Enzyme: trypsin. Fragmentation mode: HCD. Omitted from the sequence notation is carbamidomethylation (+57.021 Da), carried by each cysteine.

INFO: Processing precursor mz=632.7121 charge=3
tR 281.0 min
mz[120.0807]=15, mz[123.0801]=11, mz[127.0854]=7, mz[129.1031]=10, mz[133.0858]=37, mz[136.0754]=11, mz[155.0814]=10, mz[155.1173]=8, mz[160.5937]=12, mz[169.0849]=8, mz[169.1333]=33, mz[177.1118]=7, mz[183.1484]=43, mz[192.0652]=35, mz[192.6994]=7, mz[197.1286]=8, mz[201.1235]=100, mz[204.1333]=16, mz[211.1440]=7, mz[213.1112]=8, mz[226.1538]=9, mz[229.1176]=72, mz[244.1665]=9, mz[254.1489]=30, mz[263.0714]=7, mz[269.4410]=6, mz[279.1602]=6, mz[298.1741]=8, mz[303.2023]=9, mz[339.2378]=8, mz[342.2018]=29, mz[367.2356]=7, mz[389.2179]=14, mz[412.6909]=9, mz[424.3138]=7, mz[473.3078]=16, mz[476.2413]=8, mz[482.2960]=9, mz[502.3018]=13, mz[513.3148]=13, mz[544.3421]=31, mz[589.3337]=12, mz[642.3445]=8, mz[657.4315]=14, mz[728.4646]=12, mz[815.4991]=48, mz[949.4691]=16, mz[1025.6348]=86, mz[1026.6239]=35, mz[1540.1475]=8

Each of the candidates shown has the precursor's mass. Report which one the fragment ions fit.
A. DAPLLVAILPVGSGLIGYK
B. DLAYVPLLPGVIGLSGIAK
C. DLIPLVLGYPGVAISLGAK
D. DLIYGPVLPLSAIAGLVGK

Which one? D, DLIYGPVLPLSAIAGLVGK. The number of matched b and y ions is 0 for A, 1 for B, 3 for C and 11 for D.

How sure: 99%
Identified fragments: y2 204.1333; y3 303.2023; y5 473.3078; y6 544.3421; y7 657.4315; y8 728.4646; y9 815.4991; y11 1025.6348; y11++ 513.3148; b2 229.1176; b3 342.2018; y1-H2O 129.1031; a2 201.1235; GP-CO internal 127.0854; GP internal 155.0814; PV-CO internal 169.1333; LP-CO internal 183.1484; PV internal 197.1286; LP internal 211.1440; GPV internal 254.1489; PLS internal 298.1741; GPVL internal 367.2356; PLSAI internal 482.2960; imm Y 136.0754